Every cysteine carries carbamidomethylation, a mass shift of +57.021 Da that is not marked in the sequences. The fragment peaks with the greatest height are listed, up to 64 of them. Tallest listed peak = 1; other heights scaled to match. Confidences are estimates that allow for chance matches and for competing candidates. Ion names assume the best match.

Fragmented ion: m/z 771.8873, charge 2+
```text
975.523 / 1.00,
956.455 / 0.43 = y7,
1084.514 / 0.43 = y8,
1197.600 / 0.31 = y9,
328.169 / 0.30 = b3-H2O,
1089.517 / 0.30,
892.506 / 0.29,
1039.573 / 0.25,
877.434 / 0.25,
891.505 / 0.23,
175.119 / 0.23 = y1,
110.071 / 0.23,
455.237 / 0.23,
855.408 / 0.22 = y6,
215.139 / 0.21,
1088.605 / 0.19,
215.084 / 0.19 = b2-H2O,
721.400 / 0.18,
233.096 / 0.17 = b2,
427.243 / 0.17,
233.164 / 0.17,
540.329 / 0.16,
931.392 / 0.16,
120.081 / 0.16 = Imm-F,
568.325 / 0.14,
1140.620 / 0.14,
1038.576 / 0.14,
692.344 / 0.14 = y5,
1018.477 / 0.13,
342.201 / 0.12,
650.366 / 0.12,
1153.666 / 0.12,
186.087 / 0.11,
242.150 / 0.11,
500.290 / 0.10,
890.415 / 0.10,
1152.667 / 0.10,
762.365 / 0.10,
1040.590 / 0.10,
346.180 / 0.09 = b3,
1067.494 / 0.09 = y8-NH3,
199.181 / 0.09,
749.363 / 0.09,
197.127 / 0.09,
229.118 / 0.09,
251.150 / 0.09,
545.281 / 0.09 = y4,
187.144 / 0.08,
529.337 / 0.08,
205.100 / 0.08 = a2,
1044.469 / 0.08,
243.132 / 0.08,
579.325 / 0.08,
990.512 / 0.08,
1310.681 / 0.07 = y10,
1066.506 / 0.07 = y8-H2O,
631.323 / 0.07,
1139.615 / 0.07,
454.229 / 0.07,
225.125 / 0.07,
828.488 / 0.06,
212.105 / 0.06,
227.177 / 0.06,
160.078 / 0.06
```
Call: MTILQTYFQQNR
Assignment confidence: almost certain, 99%
Calculated monoisotopic mass: 1541.7660 Da
Explained intensity: 30%
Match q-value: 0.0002
Taxon: Bos taurus
Neutral mass: 1541.760 Da
Residues the ladder does not order: M1-T2, Q9-N11
Probably mixed in: LGFHLPLEVAYQR, charge 2, m/z 771.92; its peaks: 455.237 -> b4 | 568.325 -> b5 | 975.523 -> y8 | 1088.605 -> y9

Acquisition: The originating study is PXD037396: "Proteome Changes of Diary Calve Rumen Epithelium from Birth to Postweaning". Sample: Bos taurus. Recorded for this sample: strain: Holstein; material: rumen epithelium. Enzyme used for proteolysis: trypsin. Instrument used: Q Exactive HF. Fragmentation used: HCD.